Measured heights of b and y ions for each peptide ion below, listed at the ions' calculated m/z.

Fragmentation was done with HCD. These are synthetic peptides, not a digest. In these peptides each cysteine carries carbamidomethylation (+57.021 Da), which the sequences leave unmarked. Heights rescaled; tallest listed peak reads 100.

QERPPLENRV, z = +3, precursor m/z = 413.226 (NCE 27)
```
118.086[3] = y1
256.135[2] = b4²⁺
258.108[1] = b2
274.187[1] = y2
304.661[2] = b5²⁺
364.208[4] = y6²⁺
388.230[32] = y3
412.735[7] = y7²⁺
414.210[2] = b3
490.785[18] = y8²⁺
511.262[1] = b4
517.273[100] = y4
555.307[23] = y9²⁺
630.357[22] = y5
727.410[8] = y6
824.462[2] = y7
```

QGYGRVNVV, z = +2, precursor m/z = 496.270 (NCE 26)
```
118.086[75] = y1
186.087[30] = b2
217.155[51] = y2
331.198[7] = y3
349.151[19] = b3
388.196[38] = b7²⁺
437.730[51] = b8²⁺
643.389[69] = y6
661.342[13] = b6
775.385[47] = b7
806.452[100] = y7
863.473[71] = y8
874.453[26] = b8
```

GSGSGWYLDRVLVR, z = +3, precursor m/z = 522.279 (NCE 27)
```
145.061[14] = b2
175.119[2] = y1
202.082[1] = b3
274.187[1] = y2
289.114[3] = b4
321.724[4] = y5²⁺
346.136[1] = b5
379.238[3] = y6²⁺
387.271[1] = y3
435.780[6] = y7²⁺
486.340[1] = y4
517.311[27] = y8²⁺
610.351[18] = y9²⁺
638.862[56] = y10²⁺
642.441[1] = y5
682.378[33] = y11²⁺
710.888[100] = y12²⁺
754.404[1] = y13²⁺
```

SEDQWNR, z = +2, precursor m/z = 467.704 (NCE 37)
```
175.119[55] = y1
217.082[49] = b2
289.162[38] = y2
332.109[10] = b3
475.241[62] = y3
603.300[76] = y4
718.327[100] = y5
847.369[7] = y6
```

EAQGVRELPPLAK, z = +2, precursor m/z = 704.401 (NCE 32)
```
147.113[40] = y1
201.087[2] = b2
218.150[65] = y2
329.146[3] = b3
331.234[2] = y3
385.693[4] = b7²⁺
428.287[16] = y4
442.235[28] = b8²⁺
490.762[59] = b9²⁺
525.340[61] = y5
539.288[30] = b10²⁺
540.332[2] = y10²⁺
595.830[7] = b11²⁺
604.362[6] = y11²⁺
631.349[5] = b12²⁺
638.424[5] = y6
639.880[10] = y12²⁺
641.337[6] = b6
767.466[2] = y7
770.379[21] = b7
883.463[100] = b8
923.567[3] = y8
980.516[11] = b9
1079.657[7] = y10
1190.653[48] = b11
1207.716[2] = y11
1261.690[36] = b12
```

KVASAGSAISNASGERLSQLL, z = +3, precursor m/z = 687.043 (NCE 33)
```
132.102[55] = y1
228.171[9] = b2
245.186[63] = y2
299.208[12] = b3
336.687[11] = b8²⁺
373.245[3] = y3
386.240[6] = b4
393.229[10] = b9²⁺
436.745[13] = b10²⁺
457.277[12] = b5
493.767[8] = b11²⁺
514.298[7] = b6
529.285[37] = b12²⁺
572.801[4] = b13²⁺
601.330[21] = b7
672.367[100] = b8
743.884[23] = b16²⁺
785.452[46] = b9
800.426[11] = b17²⁺
843.942[33] = b18²⁺
858.504[8] = y7
872.484[23] = b10
907.971[88] = b19²⁺
915.526[46] = y8
964.513[18] = b20²⁺
966.013[2] = y20²⁺
986.527[17] = b11
1002.558[71] = y9
1057.564[7] = b12
1073.595[16] = y10
1144.596[3] = b13
1187.638[7] = y11
1274.670[7] = y12
```

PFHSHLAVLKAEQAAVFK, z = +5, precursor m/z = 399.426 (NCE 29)
```
147.113[50] = y1
197.128[8] = y3²⁺
232.647[2] = y4²⁺
235.113[1] = b4²⁺
245.128[9] = b2
268.166[3] = y5²⁺
294.181[100] = y2
303.643[13] = b5²⁺
360.185[32] = b6²⁺
393.250[67] = y3
395.703[69] = b7²⁺
401.233[4] = b11³⁺
432.235[2] = y8²⁺
444.247[16] = b12³⁺
445.238[46] = b8²⁺
464.287[39] = y4
486.933[9] = b13³⁺
496.282[5] = y9²⁺
501.780[35] = b9²⁺
510.612[4] = b14³⁺
535.324[7] = y5
552.824[4] = y10²⁺
565.827[2] = b10²⁺
601.346[6] = b11²⁺
606.278[16] = b5
665.867[3] = b12²⁺
719.362[4] = b6
729.896[3] = b13²⁺
765.415[2] = b14²⁺
790.399[11] = b7
889.468[13] = b8
1002.552[12] = b9
```

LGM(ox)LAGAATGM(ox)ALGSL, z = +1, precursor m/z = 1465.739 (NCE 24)
```
460.277[3] = y5
502.269[5] = b5
559.291[2] = b6
607.312[3] = y6
630.328[14] = b7
664.333[5] = y7
701.365[32] = b8
765.381[35] = y8
802.413[36] = b9
836.418[46] = y9
859.434[12] = b10
907.455[14] = y10
964.477[54] = y11
1006.470[38] = b11
1035.514[18] = y12
1077.507[53] = b12
1148.598[10] = y13
1190.591[100] = b13
1247.612[29] = b14
1295.633[7] = y14
1334.644[41] = b15
1352.655[4] = y15
```

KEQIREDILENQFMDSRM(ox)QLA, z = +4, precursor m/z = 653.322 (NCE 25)
```
203.139[26] = y2
456.909[13] = b11³⁺
499.595[9] = b12³⁺
506.775[7] = b8²⁺
557.755[6] = y9²⁺
563.317[25] = b9²⁺
592.298[7] = b14³⁺
627.838[23] = b10²⁺
634.334[9] = y5
684.859[35] = b11²⁺
748.889[72] = b12²⁺
760.696[23] = b18³⁺
803.383[100] = b19³⁺
822.423[16] = b13²⁺
836.393[6] = y7
841.077[7] = b20³⁺
887.943[48] = b14²⁺
899.458[8] = b7
967.434[19] = y8
```

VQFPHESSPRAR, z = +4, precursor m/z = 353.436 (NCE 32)
```
175.119[65] = y1
228.134[3] = b2
246.156[17] = y2
313.830[54] = y8³⁺
337.191[28] = y6²⁺
346.181[40] = y9³⁺
401.712[63] = y7²⁺
470.241[100] = y8²⁺
499.310[4] = y4
518.768[85] = y9²⁺
673.374[9] = y6
802.417[16] = y7
```

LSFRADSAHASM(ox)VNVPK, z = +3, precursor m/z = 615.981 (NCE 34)
```
147.113[34] = y1
201.123[13] = b2
244.166[100] = y2
343.234[4] = y3
493.246[36] = b9²⁺
499.758[6] = y9²⁺
528.765[18] = b10²⁺
572.281[28] = b11²⁺
578.793[5] = y11²⁺
645.798[44] = b12²⁺
690.357[23] = b6
695.333[25] = b13²⁺
752.354[62] = b14²⁺
777.389[14] = b7
801.888[16] = b15²⁺
848.426[64] = b8
861.450[14] = y8
985.485[18] = b9
1056.522[11] = b10
```